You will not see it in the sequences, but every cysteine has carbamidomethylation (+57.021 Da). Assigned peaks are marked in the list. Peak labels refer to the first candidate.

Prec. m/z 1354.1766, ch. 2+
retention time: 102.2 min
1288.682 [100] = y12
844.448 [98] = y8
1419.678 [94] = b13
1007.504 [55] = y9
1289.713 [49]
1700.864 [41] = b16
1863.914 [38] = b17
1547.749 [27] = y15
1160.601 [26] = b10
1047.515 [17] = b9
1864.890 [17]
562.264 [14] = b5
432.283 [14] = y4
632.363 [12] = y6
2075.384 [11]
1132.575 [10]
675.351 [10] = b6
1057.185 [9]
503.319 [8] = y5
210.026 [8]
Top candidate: ASQQFIDKEISGDPAIYPDEATLAK (90%)
Modifications: none; Elemental formula: C120H187N29O42; Monoisotopic mass: 2706.3388 Da; Share of listed intensity explained: 84%; Bond coverage: 10 of 24; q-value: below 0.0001; Observed mass: 2706.339 Da

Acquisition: The digesting enzyme was trypsin. Acquisition instrument: Q Exactive.